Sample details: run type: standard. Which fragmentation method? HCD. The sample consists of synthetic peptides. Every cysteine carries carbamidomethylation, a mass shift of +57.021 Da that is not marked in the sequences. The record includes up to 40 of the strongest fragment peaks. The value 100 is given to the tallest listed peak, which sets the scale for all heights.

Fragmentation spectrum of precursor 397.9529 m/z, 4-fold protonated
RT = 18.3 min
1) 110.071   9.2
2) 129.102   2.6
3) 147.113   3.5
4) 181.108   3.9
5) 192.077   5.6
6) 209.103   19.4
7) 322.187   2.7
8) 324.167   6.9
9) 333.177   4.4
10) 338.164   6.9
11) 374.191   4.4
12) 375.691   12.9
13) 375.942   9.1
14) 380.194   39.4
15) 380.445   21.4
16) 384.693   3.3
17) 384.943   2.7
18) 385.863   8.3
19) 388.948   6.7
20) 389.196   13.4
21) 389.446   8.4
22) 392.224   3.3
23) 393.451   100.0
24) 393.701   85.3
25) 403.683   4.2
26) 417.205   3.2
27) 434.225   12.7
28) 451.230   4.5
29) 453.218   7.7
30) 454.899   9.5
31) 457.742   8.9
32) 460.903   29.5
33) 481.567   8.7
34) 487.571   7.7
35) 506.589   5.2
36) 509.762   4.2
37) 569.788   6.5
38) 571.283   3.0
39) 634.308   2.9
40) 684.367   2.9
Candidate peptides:
#1 AHLESHMVIHTGEK | 99%
Modified residues: none | Chemical formula: C68H109N21O21S | Error: -0.2 ppm | Backbone bonds with an ion: 11 of 13 | Order taken from the database: S5-H6, G12-E13
Annotated peaks:
110.071 → immonium H
129.102 → y1-H2O
147.113 → y1
181.108 → a2
209.103 → b2
322.187 → b3
333.177 → y3
338.164 → b6^2
380.194 → y10^3
385.863 → b10^3
392.224 → y7^2
393.451 → precursor-H2O^4
393.701 → precursor-H2O^4 isotope
403.683 → b7^2
434.225 → y4
451.230 → b4
453.218 → b8^2
457.742 → y8^2
460.903 → y12^3
481.567 → b13^3
506.589 → y13^3
509.762 → b9^2
569.788 → y10^2
571.283 → y5
634.308 → y11^2
684.367 → y6